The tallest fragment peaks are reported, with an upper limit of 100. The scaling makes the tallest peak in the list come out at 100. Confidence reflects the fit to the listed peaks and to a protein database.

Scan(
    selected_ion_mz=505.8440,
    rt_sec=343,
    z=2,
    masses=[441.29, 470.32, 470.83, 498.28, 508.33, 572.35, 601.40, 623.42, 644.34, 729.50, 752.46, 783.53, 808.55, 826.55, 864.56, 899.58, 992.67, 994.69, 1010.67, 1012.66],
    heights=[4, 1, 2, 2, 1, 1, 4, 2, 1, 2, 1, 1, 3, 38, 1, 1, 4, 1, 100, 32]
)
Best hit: ALPKKGVLGK
Estimated confidence: 99%
Modified residues: none
Molecular formula: C47H87N13O11
Backbone bonds with an ion: 5 of 9
From protein: Myb-binding protein 1A (MYBBP1A, Q9BQG0)
Protein positions: 1280-1289
Measured neutral mass: 1009.673 Da
What each peak is: 1010.67 precursor, 826.55 y8, 601.40 y6, 729.50 y7, 623.42 internal-PKKGVL, 864.56 b9, 470.32 y9(2+)

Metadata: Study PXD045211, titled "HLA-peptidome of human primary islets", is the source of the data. Taxonomy: Homo sapiens. Conditions of this sample: material: pancreatic islets; clinical group: non-diabetic donor; treatment: none (untreated); extract: HLA class I-bound peptides (W6/32 immunoprecipitation). Peptides analyzed as is, no protease digest. The mass spectrometer was timsTOF SCP.